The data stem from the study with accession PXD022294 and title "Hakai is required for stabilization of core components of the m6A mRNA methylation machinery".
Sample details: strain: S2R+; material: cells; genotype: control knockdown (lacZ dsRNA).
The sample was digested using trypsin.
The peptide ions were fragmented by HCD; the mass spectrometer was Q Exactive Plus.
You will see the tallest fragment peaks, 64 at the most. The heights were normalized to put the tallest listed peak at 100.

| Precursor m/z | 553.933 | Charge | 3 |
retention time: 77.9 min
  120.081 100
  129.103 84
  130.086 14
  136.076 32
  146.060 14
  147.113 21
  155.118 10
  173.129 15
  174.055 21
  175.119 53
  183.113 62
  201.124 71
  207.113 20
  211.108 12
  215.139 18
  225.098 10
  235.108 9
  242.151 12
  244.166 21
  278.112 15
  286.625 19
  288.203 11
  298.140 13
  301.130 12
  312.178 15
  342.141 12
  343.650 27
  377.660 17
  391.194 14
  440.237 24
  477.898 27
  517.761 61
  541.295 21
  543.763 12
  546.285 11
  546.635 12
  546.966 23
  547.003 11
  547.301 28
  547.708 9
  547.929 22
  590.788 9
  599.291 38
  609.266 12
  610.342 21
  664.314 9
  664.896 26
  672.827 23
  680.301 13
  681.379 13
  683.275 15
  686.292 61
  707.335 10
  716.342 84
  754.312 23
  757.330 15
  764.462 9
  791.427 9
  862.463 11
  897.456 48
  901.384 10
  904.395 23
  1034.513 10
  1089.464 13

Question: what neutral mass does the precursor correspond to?
1658.777 Da, the result of (m/z minus 1.00728) times 3.

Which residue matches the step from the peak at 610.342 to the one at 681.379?
Gap 71.037: alanine (A), residue mass 71.037.

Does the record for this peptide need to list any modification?
No, nothing to report.

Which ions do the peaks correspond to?
120.081: F immonium; 716.342: y12++; 201.124: a2; 517.761: y9++; 175.119: y1; 897.456: y8; 599.291: y10++; 136.076: Y immonium; 477.898: y12+++; 440.237: y3; 672.827: y11++; 547.929: parent-H2O+++; 610.342: y5; 207.113: internal SF-CO; 312.178: y2; 681.379: y6; 298.140: b3-H2O; 1089.464: b10-H2O; 211.108: b2-H2O; 301.130: internal YH; 242.151: internal LQ; 225.098: internal HS; 707.335: y12-H2O++; 1034.513: y9; 664.314: y11-NH3++; 235.108: internal SF

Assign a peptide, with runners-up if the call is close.
EVSFYHSEAGLQHR
Match probability: 99%
Alternative assignments: -